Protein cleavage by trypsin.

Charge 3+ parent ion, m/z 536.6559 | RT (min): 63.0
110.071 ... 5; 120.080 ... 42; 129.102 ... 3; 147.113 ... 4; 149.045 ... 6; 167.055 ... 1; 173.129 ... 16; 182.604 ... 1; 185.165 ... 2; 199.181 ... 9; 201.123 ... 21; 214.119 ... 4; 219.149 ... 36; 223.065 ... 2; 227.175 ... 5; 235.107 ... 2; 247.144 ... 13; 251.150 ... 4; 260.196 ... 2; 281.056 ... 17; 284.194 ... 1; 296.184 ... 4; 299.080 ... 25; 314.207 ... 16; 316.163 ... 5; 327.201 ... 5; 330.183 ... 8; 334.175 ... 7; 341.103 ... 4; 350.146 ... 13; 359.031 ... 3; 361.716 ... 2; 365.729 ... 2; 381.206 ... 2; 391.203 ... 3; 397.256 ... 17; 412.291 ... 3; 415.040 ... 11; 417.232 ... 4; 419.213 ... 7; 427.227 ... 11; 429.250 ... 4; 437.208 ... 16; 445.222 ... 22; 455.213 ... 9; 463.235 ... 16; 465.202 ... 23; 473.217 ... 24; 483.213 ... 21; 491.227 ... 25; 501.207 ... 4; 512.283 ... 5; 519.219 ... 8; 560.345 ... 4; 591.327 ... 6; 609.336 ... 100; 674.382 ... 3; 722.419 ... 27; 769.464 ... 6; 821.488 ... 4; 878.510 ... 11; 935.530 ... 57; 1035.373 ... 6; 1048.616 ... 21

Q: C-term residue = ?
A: Lysine [K].

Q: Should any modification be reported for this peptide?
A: Negative.

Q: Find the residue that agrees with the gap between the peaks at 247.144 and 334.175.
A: The spacing of 87.031 matches serine (S), whose residue mass is 87.032.

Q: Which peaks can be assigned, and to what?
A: 147.11 [y1], 260.20 [y2], 397.26 [y3], 512.28 [y4], 609.34 [y5], 722.42 [y6], 361.72 [y6²⁺], 821.49 [y7], 878.51 [y8], 935.53 [y9], 1048.62 [y10], 247.14 [b2], 334.18 [b3], 560.35 [b5], 129.10 [y1-H2O], 591.33 [y5-H2O], 316.16 [b3-H2O], 429.25 [b4-H2O], 769.46 [b8-H2O], 219.15 [a2], 173.13 [int(SI-CO)], 199.18 [int(IL-CO)], 201.12 [int(SI)], 214.12 [int(GGV)], 227.18 [int(IL)], 235.11 [int(FS)], 251.15 [int(HL)], 284.19 [int(LLG)], 314.21 [int(SIL)], 327.20 [int(LGGV)], 350.15 [int(PDH)], 110.07 [imm(H)], 120.08 [imm(F)]

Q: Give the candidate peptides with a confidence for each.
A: VFSILLGGVIPDHLK
Certainty: 99%

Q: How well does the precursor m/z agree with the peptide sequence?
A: With a calculated m/z of 536.6555, the error comes to +0.7 ppm.

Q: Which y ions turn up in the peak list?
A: y1, y2, y3, y4, y5, y6, y7, y8, y9 and y10.

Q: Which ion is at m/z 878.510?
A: Peak at m/z 878.510, assigned y8: the last 8 residues (GVIPDHLK), charge 1+.

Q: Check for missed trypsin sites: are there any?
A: There are none.